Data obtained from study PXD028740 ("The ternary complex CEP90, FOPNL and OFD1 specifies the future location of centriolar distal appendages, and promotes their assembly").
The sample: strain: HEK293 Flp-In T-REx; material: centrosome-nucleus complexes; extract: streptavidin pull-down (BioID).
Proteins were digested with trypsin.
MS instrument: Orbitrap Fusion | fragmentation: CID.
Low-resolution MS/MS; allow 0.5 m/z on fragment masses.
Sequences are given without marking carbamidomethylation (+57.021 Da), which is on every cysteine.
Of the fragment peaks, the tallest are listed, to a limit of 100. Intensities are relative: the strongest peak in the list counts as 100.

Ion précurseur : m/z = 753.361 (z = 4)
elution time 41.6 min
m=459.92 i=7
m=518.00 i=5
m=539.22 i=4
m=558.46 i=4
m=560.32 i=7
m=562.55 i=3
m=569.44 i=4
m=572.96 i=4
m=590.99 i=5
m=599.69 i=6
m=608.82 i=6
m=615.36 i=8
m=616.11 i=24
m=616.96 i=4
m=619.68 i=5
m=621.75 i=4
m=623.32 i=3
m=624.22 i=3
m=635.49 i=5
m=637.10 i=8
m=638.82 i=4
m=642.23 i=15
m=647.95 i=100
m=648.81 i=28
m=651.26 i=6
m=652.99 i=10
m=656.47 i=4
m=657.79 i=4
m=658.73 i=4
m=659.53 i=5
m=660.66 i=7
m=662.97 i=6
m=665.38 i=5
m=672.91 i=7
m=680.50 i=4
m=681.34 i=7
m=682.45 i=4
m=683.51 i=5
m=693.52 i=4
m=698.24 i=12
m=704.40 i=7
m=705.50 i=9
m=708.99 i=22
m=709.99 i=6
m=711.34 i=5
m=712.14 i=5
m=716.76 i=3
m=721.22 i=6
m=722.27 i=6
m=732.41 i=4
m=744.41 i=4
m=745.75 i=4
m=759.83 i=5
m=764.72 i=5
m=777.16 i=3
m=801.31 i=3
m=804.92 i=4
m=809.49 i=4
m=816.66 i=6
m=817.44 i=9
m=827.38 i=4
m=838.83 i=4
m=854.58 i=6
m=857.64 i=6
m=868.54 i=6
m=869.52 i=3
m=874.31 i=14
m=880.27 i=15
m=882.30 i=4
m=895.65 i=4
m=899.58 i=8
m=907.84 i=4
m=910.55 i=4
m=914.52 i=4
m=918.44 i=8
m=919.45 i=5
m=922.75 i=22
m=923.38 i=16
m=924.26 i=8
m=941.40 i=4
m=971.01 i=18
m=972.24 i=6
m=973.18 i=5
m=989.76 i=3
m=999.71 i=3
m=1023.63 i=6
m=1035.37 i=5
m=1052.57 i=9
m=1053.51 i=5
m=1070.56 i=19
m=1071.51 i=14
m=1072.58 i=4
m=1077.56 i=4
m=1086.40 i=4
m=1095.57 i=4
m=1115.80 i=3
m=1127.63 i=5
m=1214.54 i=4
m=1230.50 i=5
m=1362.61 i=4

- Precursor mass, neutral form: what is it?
  Result 3009.415 Da; calc: (m/z − 1.00728) × 4.

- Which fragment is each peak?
  918.44	y9
616.11	y12(2+) +PSK
708.99	y14(2+) +GE
922.75	y18(2+)
971.01	y19(2+) +P
647.95	y19(3+)
880.27	y25(3+)
711.34	b6
941.40	b8 +ET
1070.56	b9 +E
899.58	b25(3+)
1052.57	b9-18
817.44	b15-18(2+)
874.31	y17(2+) or y25-18(3+)
919.45	y9+i
1071.51	b9+i

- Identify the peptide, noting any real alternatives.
  ENEPIKETEPPDSQGEPSKPQASGYAPK 0.99